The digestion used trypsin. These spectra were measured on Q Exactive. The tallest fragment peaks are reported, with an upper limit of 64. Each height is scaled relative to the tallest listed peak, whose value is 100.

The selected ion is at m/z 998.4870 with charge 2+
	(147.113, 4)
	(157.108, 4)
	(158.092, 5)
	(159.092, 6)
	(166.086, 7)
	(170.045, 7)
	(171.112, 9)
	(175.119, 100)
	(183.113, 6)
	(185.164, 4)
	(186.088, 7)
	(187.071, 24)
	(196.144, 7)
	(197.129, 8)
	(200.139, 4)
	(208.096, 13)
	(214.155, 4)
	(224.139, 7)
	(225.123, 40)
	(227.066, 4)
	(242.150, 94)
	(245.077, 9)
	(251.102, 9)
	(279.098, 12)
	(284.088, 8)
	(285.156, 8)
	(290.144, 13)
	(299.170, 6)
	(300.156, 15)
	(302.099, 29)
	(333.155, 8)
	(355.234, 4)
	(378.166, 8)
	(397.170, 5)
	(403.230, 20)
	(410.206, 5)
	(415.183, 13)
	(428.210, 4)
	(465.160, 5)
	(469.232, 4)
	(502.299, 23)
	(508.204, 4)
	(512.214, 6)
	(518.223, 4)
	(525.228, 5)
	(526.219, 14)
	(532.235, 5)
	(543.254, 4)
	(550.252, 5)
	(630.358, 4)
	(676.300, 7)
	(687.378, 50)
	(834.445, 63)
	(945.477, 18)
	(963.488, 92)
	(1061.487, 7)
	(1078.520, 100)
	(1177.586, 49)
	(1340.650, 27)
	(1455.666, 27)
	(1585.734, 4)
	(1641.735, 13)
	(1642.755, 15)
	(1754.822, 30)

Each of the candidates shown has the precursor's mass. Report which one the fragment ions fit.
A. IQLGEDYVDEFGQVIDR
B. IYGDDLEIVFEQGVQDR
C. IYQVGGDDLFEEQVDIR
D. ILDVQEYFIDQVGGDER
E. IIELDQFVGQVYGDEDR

A, which is IQLGEDYVDEFGQVIDR. Matched ions (b and y): 16 for A, 2 for B, 4 for C, 1 for D and 2 for E.

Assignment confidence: high
Fragment ions: 175.12 [y1] | 1078.52 [y9] | 242.15 [b2] | 963.49 [y8] | 834.45 [y7] | 687.38 [y6] | 1177.59 [y10] | 225.12 [b2-NH3] | 1754.82 [y15] | 302.10 [internal-GED] | 1340.65 [y11] | 1455.67 [y12] | 187.07 [internal-GE] | 502.30 [y4] | 403.23 [y3] | 945.48 [y8-H2O] | 300.16 [internal-LGE] | 1641.74 [y14] | 415.18 [internal-LGED] | 290.14 [y2] | 279.10 [internal-DY] | 245.08 [internal-ED] | 251.10 [internal-DY-CO] | 171.11 [internal-LG] | 285.16 [internal-GQV] | 284.09 [internal-GED-H2O] | 378.17 [internal-DYV] | 333.16 [internal-FGQ] | 224.14 [b2-H2O] | 186.09 [internal-GQ] | 1061.49 [y9-NH3] | 299.17 [internal-QLG] | 465.16 [internal-GEDY] | 158.09 [y1-NH3] | 630.36 [y5] | 214.16 [a2] | 355.23 [b3] | 157.11 [y1-H2O] | 227.07 [internal-ED-H2O]